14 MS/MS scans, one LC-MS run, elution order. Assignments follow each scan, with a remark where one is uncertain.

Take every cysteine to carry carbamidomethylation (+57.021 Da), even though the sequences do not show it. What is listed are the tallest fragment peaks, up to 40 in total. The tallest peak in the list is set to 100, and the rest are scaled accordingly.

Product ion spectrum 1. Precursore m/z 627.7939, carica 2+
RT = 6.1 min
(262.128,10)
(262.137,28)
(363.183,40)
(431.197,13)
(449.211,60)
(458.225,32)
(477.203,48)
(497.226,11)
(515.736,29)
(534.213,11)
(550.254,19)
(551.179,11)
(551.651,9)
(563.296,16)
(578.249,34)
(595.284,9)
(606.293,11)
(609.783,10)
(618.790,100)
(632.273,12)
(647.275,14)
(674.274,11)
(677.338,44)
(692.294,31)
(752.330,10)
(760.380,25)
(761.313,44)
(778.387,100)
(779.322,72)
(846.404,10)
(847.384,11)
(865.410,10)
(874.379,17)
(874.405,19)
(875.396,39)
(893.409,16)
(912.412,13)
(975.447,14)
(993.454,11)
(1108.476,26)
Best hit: (pyro)-EIDHTNSLTDK 0.70
Explained peaks:
262.137: y2 +DK
363.183: y3 +T
563.296: y5 +SL
677.338: y6 +N
778.387: y7 +T
458.225: y8^2+ +H
515.736: y9^2+ +D
477.203: b4
578.249: b5 +T
692.294: b6 +N
779.322: b7 +S
993.454: b9 +LT
497.226: b9^2+
1108.476: b10 +D
760.380: y7-18
674.274: b6-18
761.313: b7-18
874.405: b8-18
975.447: b9-18
449.211: a4
550.254: a5
618.790: precursor-18^2+

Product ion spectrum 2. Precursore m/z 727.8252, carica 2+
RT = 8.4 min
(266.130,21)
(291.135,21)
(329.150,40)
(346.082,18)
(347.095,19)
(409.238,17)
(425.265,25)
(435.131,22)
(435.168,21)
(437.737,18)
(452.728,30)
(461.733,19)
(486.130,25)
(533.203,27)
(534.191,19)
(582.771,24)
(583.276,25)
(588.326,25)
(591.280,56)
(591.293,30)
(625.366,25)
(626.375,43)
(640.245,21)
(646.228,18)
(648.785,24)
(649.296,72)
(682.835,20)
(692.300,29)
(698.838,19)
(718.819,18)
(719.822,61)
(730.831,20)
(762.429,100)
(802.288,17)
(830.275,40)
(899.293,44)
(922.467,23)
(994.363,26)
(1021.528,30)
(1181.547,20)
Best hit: ASDCVCHSLHLR 0.99
Formula: C58H95N21O19S2
Monoisotopic mass: 1453.6555 Da
Intensity explained: 47%
Explained peaks:
425.265: y3 +HLR
625.366: y5 +SL
762.429: y6 +H
922.467: y7 +C
461.733: y7^2+
1021.528: y8 +V
1181.547: y9 +C
591.293: y9^2+
648.785: y10^2+ +D
692.300: y11^2+ +S
533.203: b5
830.275: b7 +CH
452.728: y7-18^2+
582.771: y9-17^2+
899.293: b8-18
802.288: a7
718.819: precursor-18^2+
583.276: y9-17^2+ 13C

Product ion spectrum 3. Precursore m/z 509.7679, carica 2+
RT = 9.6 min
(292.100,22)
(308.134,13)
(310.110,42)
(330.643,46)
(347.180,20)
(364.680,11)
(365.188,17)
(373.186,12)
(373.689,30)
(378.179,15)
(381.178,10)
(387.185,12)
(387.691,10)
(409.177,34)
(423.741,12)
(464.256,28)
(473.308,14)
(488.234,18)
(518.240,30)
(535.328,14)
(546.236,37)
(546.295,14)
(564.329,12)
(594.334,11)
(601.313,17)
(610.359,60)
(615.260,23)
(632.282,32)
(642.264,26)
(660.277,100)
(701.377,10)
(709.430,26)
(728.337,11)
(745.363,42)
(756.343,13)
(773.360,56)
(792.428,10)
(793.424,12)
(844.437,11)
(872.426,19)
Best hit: GDHVHNLVK 0.99
Formula: C44H71N15O13
Monoisotopic mass: 1017.5356 Da
Intensity explained: 73%
Explained peaks:
473.308: y4
610.359: y5 +H
709.430: y6 +V
423.741: y7^2+ +H
310.110: b3 +GDH
409.177: b4 +V
546.236: b5 +H
660.277: b6 +N
330.643: b6^2+
773.360: b7 +L
387.185: b7^2+
872.426: b8 +V
292.100: b3-18
642.264: b6-18
378.179: b7-18^2+
518.240: a5
632.282: a6
745.363: a7
844.437: a8
365.188: internal HNL
464.256: internal VHNL
488.234: internal HVHN

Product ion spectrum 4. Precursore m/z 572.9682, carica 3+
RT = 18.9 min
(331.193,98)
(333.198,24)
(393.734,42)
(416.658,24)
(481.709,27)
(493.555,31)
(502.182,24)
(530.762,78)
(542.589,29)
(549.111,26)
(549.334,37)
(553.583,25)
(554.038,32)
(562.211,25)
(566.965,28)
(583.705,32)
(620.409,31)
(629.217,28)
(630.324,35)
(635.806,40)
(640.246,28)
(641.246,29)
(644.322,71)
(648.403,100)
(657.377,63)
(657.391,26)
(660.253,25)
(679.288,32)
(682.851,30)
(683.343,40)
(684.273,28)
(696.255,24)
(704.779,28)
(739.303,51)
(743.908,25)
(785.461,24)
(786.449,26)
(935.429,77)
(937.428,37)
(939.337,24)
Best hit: (pyro)-EIKPVVHCDINVPSK 0.70
Explained peaks:
331.193: y3 +PSK
657.391: y6 +INV
682.851: y12^2+
549.334: b5
648.403: b6 +V
785.461: b7 +H
530.762: b9^2+ +CD
644.322: b11^2+ +IN
635.806: b11-17^2+
620.409: a6
566.965: precursor-18^3+

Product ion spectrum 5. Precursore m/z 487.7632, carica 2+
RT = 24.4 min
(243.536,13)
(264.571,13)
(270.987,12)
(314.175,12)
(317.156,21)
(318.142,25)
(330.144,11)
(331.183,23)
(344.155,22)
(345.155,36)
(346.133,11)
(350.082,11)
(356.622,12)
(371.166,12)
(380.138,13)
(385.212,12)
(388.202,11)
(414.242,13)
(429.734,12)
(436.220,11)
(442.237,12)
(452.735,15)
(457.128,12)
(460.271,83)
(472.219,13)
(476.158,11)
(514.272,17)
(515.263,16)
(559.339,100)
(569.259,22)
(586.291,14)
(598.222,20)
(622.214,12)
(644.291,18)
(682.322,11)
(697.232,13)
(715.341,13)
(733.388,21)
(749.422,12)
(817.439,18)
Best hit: ANT(-h2o)FVAELK 0.85
Formula: C45H71N11O13
Monoisotopic mass: 973.5233 Da
Intensity explained: 35%
Explained peaks:
460.271: y4
559.339: y5 +V
586.291: b6
715.341: b7 +E
569.259: b6-17
345.155: internal NT(-h2o)F

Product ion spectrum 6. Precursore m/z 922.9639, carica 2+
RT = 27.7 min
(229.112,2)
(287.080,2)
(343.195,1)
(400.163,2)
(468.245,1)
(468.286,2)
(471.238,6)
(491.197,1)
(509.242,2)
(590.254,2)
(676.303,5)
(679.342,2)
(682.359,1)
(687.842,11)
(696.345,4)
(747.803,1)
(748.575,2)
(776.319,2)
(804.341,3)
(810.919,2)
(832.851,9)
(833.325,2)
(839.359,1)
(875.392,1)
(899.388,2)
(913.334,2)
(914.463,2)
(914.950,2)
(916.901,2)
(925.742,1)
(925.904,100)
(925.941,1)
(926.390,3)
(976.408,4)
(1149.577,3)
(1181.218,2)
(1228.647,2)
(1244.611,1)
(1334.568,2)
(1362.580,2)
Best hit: VEIEPQPQPEPTPVRE 0.35
Explained peaks:
1149.577: y10
687.842: y12^2+ +PQ
229.112: b2 +VE
471.238: b4 +IE
696.345: b6 +PQ
1244.611: b11

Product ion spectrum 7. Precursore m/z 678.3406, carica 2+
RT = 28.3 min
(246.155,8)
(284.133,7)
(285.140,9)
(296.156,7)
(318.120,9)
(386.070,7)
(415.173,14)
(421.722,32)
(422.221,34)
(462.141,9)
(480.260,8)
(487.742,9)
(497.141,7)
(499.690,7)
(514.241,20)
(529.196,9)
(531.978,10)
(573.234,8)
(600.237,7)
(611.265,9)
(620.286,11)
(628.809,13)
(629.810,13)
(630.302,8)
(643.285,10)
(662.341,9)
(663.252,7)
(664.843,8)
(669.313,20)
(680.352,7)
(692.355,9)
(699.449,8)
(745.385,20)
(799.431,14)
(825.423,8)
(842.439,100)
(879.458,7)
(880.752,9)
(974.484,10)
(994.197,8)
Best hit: VPWMPPGK(carb)SSAR 0.35
Explained peaks:
246.155: y2 +AR
745.385: y7
842.439: y8 +P
421.722: y8^2+
628.809: y11^2+ +PWM
514.241: b4
825.423: y8-17
620.286: y11-17^2+
415.173: internal PWM
422.221: y8^2+ 13C

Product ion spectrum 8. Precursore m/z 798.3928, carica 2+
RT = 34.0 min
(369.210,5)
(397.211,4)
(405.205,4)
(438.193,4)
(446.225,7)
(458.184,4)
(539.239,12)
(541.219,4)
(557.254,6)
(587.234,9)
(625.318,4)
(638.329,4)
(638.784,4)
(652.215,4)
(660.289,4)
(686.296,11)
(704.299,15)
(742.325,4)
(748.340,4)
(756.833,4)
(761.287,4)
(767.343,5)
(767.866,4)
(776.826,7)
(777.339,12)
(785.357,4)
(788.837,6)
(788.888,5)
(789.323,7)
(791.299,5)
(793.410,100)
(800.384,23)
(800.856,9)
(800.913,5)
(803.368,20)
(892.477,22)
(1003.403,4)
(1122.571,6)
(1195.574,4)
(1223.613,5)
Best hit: VEGSTTEVPEGLQLH 0.90
Formula: C68H110N18O26
Monoisotopic mass: 1594.7839 Da
Intensity explained: 52%
Explained peaks:
793.410: y7
397.211: y7^2+
892.477: y8 +V
1122.571: y10 +TE
1223.613: y11 +T
704.299: b7
803.368: b8 +V
557.254: b6-18
686.296: b7-18
785.357: b8-18

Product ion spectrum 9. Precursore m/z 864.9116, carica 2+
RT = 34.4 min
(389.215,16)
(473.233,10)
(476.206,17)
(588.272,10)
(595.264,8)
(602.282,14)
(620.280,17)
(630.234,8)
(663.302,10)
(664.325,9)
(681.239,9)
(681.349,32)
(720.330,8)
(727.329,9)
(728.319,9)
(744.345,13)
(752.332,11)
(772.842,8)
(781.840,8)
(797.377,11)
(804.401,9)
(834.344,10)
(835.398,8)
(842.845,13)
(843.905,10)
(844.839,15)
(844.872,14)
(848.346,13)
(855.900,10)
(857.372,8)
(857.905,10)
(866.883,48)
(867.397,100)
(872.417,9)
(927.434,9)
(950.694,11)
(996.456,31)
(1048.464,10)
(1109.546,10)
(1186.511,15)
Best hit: ELFTELAEDKENYK 0.80
Explained peaks:
681.349: y5
996.456: y8 +AED
1109.546: y9 +L
620.280: b5
804.401: b7 +LA
1048.464: b9 +ED
664.325: y5-17
473.233: b4-18
602.282: b5-18
855.900: precursor-18^2+

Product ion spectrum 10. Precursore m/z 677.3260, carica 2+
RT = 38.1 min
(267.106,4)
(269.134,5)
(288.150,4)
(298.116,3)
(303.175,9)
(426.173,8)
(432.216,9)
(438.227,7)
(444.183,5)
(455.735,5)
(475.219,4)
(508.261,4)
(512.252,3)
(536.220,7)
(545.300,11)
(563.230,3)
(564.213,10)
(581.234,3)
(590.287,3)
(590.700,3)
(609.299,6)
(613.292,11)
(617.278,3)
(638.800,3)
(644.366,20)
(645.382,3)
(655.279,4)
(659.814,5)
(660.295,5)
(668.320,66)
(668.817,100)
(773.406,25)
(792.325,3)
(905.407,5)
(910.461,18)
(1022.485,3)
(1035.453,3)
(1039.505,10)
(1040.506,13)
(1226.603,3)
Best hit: QWEHEVLEQR 0.99
Formula: C59H88N18O19
Monoisotopic mass: 1352.6473 Da
Intensity explained: 79%
Explained peaks:
303.175: y2 +QR
432.216: y3 +E
545.300: y4 +L
644.366: y5 +V
773.406: y6 +E
910.461: y7 +H
455.735: y7^2+
1039.505: y8 +E
613.292: y9^2+ +W
444.183: b3 +QWE
581.234: b4 +H
1022.485: y8-17
298.116: b2-17
426.173: b3-18
563.230: b4-18
564.213: b4-17
792.325: b6-17
905.407: b7-17
668.320: precursor-18^2+
668.817: precursor-17^2+
267.106: internal EH

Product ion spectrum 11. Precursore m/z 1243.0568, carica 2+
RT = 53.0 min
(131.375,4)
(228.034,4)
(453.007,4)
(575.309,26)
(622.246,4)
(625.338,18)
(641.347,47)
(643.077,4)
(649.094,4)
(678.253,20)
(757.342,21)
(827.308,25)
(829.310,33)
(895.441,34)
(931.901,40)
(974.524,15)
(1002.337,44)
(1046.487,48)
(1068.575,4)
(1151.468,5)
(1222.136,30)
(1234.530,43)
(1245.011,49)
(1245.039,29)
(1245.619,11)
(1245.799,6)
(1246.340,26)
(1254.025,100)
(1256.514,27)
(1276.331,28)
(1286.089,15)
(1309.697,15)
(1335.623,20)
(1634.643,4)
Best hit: SCFAMTEPQVASSDATNIEASIR 0.55
Explained peaks:
575.309: y5
974.524: y9
827.308: b7
1151.468: b10 +PQV
1245.619: y12-18

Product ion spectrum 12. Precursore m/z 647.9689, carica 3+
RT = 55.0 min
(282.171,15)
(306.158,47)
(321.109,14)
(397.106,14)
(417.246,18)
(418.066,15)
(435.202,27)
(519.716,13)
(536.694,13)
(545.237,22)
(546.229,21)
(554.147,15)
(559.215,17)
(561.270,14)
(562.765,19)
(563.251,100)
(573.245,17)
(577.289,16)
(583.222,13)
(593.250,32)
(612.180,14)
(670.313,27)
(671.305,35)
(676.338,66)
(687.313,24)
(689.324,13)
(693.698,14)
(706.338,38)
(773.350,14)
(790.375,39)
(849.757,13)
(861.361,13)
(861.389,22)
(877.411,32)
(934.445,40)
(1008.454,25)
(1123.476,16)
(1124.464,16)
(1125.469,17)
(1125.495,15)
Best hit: LTTFNEIDMSNIQEMR 0.99
Formula: C81H132N22O29S2
Monoisotopic mass: 1940.8972 Da
Intensity explained: 53%
Explained peaks:
306.158: y2 +MR
435.202: y3 +E
563.251: y4 +Q
676.338: y5 +I
790.375: y6 +N
877.411: y7 +S
1008.454: y8 +M
1123.476: y9 +D
577.289: b5
706.338: b6 +E
934.445: b8 +ID
545.237: y4-18
546.229: y4-17
773.350: y6-17

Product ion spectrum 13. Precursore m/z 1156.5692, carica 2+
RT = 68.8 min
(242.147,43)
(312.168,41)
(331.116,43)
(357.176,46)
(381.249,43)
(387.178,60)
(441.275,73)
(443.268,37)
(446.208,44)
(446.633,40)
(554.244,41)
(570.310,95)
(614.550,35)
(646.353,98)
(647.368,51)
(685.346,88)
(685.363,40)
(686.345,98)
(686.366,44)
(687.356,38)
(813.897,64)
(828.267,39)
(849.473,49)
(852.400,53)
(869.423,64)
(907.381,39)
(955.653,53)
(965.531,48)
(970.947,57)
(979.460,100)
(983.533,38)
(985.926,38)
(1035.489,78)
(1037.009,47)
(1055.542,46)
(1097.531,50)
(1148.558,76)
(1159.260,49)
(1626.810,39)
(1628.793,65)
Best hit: LQISQDPSLDYEYLPTMGLK selected as M+1 0.55
Explained peaks:
646.353: y6
1626.810: y14
813.897: y14^2+
1035.489: y18^2+
242.147: b2 +LQ
570.310: b5 +ISQ
685.346: b6 +D
869.423: b8 +PS
1097.531: b10 +LD
852.400: b8-17
686.345: b6 13C

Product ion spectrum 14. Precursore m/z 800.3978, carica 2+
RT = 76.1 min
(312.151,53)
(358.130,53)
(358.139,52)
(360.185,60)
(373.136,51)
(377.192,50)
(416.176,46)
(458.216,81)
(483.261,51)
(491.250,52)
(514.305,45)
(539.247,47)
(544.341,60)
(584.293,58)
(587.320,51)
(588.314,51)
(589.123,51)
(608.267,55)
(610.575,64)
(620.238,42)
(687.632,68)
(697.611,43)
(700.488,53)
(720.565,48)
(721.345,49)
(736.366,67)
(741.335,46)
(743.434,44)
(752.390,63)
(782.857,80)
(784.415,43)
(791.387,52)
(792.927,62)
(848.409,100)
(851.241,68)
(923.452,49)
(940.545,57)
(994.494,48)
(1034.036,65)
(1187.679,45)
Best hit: IQESAGYVPVYLNF 0.45
Explained peaks:
752.390: y6
458.216: b4
848.409: b8
539.247: y4-17
791.387: precursor-18^2+

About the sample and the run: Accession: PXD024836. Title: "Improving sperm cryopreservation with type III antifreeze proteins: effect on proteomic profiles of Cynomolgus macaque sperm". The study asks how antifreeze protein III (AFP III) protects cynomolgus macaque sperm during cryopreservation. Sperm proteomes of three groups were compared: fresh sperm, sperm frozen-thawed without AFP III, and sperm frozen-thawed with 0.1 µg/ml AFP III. Recorded for this sample: organism: Macaca fascicularis; material: sperm. Peptides were generated by digestion with trypsin. The data come from timsTOF Pro.